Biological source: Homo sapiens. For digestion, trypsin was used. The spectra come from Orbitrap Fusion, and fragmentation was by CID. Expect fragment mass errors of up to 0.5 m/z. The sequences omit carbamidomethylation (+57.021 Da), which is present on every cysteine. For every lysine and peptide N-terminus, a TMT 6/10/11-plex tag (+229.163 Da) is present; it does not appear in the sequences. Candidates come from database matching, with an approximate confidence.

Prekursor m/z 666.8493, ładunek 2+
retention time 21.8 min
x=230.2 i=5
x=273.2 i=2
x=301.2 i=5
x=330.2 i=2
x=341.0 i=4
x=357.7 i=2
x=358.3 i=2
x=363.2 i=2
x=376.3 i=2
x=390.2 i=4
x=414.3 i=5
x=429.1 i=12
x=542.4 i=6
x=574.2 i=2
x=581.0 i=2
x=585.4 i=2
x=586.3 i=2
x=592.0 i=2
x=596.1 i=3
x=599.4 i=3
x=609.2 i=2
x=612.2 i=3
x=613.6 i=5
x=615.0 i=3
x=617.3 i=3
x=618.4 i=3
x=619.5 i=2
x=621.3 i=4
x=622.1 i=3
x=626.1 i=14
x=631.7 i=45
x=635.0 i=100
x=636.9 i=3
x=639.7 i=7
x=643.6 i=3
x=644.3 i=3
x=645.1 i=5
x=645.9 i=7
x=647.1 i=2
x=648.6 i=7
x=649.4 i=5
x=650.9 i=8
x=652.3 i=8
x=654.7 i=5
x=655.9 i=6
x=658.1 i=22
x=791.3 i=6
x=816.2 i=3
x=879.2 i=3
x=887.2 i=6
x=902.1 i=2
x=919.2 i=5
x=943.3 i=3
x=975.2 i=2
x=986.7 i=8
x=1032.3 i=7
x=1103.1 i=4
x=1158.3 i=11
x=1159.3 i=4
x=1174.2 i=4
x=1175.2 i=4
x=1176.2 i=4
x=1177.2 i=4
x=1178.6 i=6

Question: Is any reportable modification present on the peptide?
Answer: No, nothing to report.

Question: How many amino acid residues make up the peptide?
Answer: It contains 11 residues.

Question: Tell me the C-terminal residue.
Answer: The residue is arginine (R).

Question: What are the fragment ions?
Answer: 301.2 b1; 414.3 b2; 429.1 y4-NH3; 542.4 b3; 599.4 b4; 658.1 precursor-H2O 2+; 791.3 y8; 816.2 b6; 1032.3 y10; 1158.3 b10; 1159.3 b10 M+1

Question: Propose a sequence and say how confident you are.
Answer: ALQGCGAVGDR, high, 99%

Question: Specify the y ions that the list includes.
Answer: y8 and y10.